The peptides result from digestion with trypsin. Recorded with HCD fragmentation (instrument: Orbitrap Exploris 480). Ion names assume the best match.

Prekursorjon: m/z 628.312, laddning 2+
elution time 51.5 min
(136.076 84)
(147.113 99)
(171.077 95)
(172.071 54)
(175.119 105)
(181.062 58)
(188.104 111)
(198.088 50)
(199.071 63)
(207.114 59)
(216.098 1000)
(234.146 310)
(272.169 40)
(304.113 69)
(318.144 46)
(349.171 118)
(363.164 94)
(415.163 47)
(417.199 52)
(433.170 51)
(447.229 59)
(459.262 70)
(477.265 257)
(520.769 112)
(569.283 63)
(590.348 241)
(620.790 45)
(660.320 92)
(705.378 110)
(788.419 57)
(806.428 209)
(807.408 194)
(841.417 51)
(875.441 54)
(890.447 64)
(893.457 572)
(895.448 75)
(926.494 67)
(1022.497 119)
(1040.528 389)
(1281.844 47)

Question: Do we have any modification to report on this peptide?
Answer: No, none.

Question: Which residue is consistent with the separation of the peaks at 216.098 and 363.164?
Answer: The two peaks differ by 147.066; this matches phenylalanine (F), residue mass 147.068.

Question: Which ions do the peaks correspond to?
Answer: {"y1": 147.11, "a2": 188.10, "b2-H2O": 198.09, "b2-NH3": 199.07, "b2": 216.10, "y2": 234.15, "int. STD": 304.11, "y3": 349.17, "b3": 363.16, "int. STDI": 417.20, "b4-NH3": 433.17, "y8²⁺": 447.23, "y4-H2O": 459.26, "y4": 477.27, "y9²⁺": 520.77, "y10-NH3²⁺": 569.28, "y5": 590.35, "y6": 705.38, "y7-H2O": 788.42, "y7": 806.43, "y8-H2O": 875.44, "y8": 893.46, "b9": 1022.50, "y9": 1040.53}

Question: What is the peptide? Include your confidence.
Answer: TNFSTDIKDSK
Posterior probability: 99%

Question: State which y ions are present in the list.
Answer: y1, y2, y3, y4, y5, y6, y7, y8 and y9.

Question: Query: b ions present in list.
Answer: b2, b3 and b9.